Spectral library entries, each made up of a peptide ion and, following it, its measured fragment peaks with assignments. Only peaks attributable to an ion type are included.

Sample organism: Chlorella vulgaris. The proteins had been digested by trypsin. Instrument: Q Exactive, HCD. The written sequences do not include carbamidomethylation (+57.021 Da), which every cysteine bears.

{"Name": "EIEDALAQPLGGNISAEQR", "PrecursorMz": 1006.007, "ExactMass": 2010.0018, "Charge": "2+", "mz": [175.119, 185.129, 215.139, 225.124, 243.133, 245.076, 256.164, 298.103, 303.177, 316.114, 469.192, 487.200, 540.230, 558.240, 590.285, 671.320, 931.460, 1141.594, 1252.621, 1269.651, 1340.694, 1453.784], "abundance": [15, 4, 11, 4, 5, 4, 8, 4, 9, 11, 10, 4, 14, 12, 10, 4, 13, 100, 9, 19, 24, 5], "label": ["y1", "internal-AL", "a2", "b2-18", "b2", "internal-ED", "internal-ALA", "internal-EDA-18", "y2", "internal-EDA", "b4-18", "b4", "b5-18", "b5", "y5", "b6", "y9", "y11", "y12-17", "y12", "y13", "y14"]}
Est. probability: 99%

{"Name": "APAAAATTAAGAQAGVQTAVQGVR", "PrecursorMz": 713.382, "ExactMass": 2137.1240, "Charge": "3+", "mz": [101.071, 129.066, 141.102, 169.096, 175.119, 200.103, 240.133, 257.123, 311.171, 331.207, 382.209, 420.737, 453.244, 459.267, 558.339, 629.374, 726.373, 730.420, 797.415, 854.435, 858.478, 957.546, 1014.569, 1085.604], "abundance": [52, 24, 15, 23, 38, 32, 20, 22, 34, 30, 32, 18, 16, 24, 33, 45, 24, 73, 17, 33, 100, 16, 73, 40], "label": ["Imm-Q", "internal-AG", "a2", "b2", "y1", "internal-AQ", "b3", "internal-GAQ", "b4", "y3", "b5", "y8-18^2", "b6", "y4", "y5", "y6", "b9", "y7", "b10", "b11", "y8", "y9", "y10", "y11"]}
Est. probability: 98%

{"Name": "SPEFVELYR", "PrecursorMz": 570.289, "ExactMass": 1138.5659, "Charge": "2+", "mz": [102.055, 120.081, 136.076, 157.097, 175.119, 185.092, 199.108, 227.102, 296.124, 314.134, 321.155, 338.181, 374.170, 376.187, 433.208, 451.265, 461.199, 526.772, 580.309, 679.377, 826.444, 937.474, 955.488], "abundance": [35, 48, 17, 75, 40, 60, 29, 42, 19, 45, 12, 13, 10, 10, 9, 27, 9, 19, 60, 79, 100, 16, 75], "label": ["Imm-E", "Imm-F", "Imm-Y", "a2", "y1", "b2", "internal-PE-28", "internal-PE", "b3-18", "b3", "y2-17", "y2", "internal-PEF", "internal-EFV", "a4", "y3", "b4", "y8^2", "y4", "y5", "y6", "y7-18", "y7"]}
Est. probability: 99%

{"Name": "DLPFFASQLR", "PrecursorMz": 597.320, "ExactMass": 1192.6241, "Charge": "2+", "mz": [101.071, 120.081, 175.119, 201.123, 217.133, 229.118, 245.128, 326.173, 392.196, 483.263, 503.294, 574.329, 721.398, 868.466, 965.522], "abundance": [15, 70, 21, 64, 94, 8, 50, 7, 9, 17, 23, 53, 100, 59, 36], "label": ["Imm-Q", "Imm-F", "y1", "a2", "internal-PF-28", "b2", "internal-PF", "b3", "internal-PFF", "y8^2", "y4", "y5", "y6", "y7", "y8"]}
Est. probability: 99%